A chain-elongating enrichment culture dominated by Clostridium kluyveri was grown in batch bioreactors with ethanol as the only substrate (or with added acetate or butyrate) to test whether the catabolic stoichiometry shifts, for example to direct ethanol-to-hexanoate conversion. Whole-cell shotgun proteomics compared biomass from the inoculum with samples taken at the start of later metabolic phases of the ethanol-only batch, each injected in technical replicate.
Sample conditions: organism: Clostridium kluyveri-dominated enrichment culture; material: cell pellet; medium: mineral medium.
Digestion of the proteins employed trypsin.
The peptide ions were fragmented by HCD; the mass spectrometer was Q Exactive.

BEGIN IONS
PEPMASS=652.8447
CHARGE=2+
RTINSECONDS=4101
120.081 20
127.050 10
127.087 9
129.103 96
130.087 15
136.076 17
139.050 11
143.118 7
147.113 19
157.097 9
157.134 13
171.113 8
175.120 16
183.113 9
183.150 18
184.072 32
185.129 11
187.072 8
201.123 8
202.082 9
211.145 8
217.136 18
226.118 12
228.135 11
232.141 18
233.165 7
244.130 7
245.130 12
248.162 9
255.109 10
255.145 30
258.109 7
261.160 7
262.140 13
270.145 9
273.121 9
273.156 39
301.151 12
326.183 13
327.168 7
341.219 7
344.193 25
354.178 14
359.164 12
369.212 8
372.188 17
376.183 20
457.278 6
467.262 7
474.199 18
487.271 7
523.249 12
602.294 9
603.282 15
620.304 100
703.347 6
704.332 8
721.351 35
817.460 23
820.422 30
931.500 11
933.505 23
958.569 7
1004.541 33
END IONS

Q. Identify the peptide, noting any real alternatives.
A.
1) GSGVAIVTPFNDK - 99%

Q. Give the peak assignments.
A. 120.081 -> imm F; 127.050 -> b2-H2O; 129.103 -> y1-H2O; 130.087 -> y1-NH3; 143.118 -> VA-CO internal; 147.113 -> y1; 157.097 -> GV internal; 157.134 -> AI-CO internal; 171.113 -> VA internal; 183.113 -> VT-H2O internal; 184.072 -> b3-H2O; 185.129 -> AI internal; 201.123 -> VT internal; 202.082 -> b3; 217.136 -> PF-CO internal; 228.135 -> GVA internal; 244.130 -> y2-H2O; 245.130 -> PF internal; 262.140 -> y2; 273.156 -> a4; 301.151 -> b4; 341.219 -> GVAI internal; 344.193 -> a5; 354.178 -> b5-H2O; 372.188 -> b5; 376.183 -> y3; 474.199 -> PFND internal; 523.249 -> y4; 602.294 -> y5-H2O; 603.282 -> y5-NH3; 620.304 -> y5; 703.347 -> y6-H2O; 704.332 -> y6-NH3; 721.351 -> y6; 820.422 -> y7; 933.505 -> y8; 1004.541 -> y9

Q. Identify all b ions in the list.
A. b3, b4 and b5.

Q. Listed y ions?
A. y1, y2, y3, y4, y5, y6, y7, y8 and y9.

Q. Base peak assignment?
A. m/z 620.304 is due to y5, that is, the last 5 residues (PFNDK), charge 1+.

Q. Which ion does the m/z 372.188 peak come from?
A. m/z 372.188 corresponds to b5, i.e. the first 5 residues (GSGVA), charge 1+.